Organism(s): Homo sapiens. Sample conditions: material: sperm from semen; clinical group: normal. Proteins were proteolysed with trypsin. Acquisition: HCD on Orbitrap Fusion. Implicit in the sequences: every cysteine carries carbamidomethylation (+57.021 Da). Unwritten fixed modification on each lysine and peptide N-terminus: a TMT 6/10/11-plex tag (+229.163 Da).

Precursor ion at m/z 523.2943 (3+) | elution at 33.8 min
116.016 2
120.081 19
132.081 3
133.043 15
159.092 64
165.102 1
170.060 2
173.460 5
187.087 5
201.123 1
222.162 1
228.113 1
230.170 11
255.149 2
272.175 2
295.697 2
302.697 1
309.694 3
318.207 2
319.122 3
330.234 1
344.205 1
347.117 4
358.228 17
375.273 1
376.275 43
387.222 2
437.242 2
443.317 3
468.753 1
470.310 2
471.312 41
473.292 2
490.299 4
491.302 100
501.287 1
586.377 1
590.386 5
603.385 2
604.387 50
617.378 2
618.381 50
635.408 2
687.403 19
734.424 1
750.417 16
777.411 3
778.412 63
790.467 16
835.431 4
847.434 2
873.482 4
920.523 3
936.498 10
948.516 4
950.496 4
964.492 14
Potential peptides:
* QLFCWIDK (0.50)
* QLFCWLDK (0.50)
Mass alone cannot separate the I and L versions.
Fragment matches (first sequence):
* 120.081 = Imm-F
* 133.043 = Imm-C(cam)
* 159.092 = Imm-W
* 230.170 = cleaved tag
* 302.697 = y3++
* 319.122 = int. CW-CO
* 330.234 = a1+
* 347.117 = int. CW
* 358.228 = b1+
* 376.275 = y1+
* 387.222 = y4-NH3++
* 443.317 = a2+
* 471.312 = b2+
* 473.292 = y2-H2O+
* 491.302 = y2+
* 586.377 = y3-H2O+
* 590.386 = a3+
* 604.387 = y3+
* 618.381 = b3+
* 750.417 = a4+
* 778.412 = b4+
* 790.467 = y4+
* 936.498 = a5+
* 950.496 = y5+
* 964.492 = b5+